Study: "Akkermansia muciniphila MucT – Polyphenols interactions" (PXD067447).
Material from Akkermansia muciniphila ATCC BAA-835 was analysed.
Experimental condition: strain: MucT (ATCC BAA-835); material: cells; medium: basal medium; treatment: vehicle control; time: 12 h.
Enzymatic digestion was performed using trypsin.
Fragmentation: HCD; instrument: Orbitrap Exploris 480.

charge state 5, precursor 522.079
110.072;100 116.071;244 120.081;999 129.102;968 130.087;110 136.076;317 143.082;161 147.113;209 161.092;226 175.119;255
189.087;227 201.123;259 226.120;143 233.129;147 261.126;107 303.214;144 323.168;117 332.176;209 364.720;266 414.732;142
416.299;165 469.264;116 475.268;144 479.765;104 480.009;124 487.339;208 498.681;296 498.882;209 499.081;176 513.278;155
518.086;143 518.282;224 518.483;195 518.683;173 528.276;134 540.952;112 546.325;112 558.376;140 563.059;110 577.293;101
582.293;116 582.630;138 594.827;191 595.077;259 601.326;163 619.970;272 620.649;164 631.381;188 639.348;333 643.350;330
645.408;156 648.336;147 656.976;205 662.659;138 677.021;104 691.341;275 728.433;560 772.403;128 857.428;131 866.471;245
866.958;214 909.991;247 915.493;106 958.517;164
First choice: STNKPYPSGTVLRDTNFPNEIKK
Est. probability: 0.90
Modifications: none; Theoretical neutral mass: 2605.3500 Da; Matched intensity: 44%; Cleavages seen: 8 of 22; Organism: Akkermansia muciniphila; Residues the ladder does not order: S1-T2, N3-P5, G9-F17, N19-K22
Peak labels:
110.072;100 [unknown] 116.071;244 [unknown] 120.081;999 [imm F] 129.102;968 [y1-H2O] 130.087;110 [y1-NH3] 136.076;317 [imm Y] 143.082;161 [unknown] 147.113;209 [y1] 161.092;226 [a2] 175.119;255 [unknown]
189.087;227 [b2] 201.123;259 [unknown] 226.120;143 [unknown] 233.129;147 [unknown] 261.126;107 [unknown] 303.214;144 [unknown] 323.168;117 [unknown] 332.176;209 [unknown] 364.720;266 [y6++] 414.732;142 [unknown]
416.299;165 [unknown] 469.264;116 [unknown] 475.268;144 [unknown] 479.765;104 [unknown] 480.009;124 [unknown] 487.339;208 [unknown] 498.681;296 [unknown] 498.882;209 [unknown] 499.081;176 [unknown] 513.278;155 [unknown]
518.086;143 [unknown] 518.282;224 [unknown] 518.483;195 [prec-H2O^5] 518.683;173 [prec-H2O^5 M+1] 528.276;134 [b5] 540.952;112 [unknown] 546.325;112 [unknown] 558.376;140 [unknown] 563.059;110 [unknown] 577.293;101 [unknown]
582.293;116 [unknown] 582.630;138 [unknown] 594.827;191 [unknown] 595.077;259 [unknown] 601.326;163 [unknown] 619.970;272 [unknown] 620.649;164 [unknown] 631.381;188 [y5] 639.348;333 [y17+++] 643.350;330 [unknown]
645.408;156 [unknown] 648.336;147 [unknown] 656.976;205 [unknown] 662.659;138 [unknown] 677.021;104 [unknown] 691.341;275 [b6] 728.433;560 [y6] 772.403;128 [unknown] 857.428;131 [b8-H2O] 866.471;245 [y15++]
866.958;214 [unknown] 909.991;247 [y16++] 915.493;106 [unknown] 958.517;164 [y17++]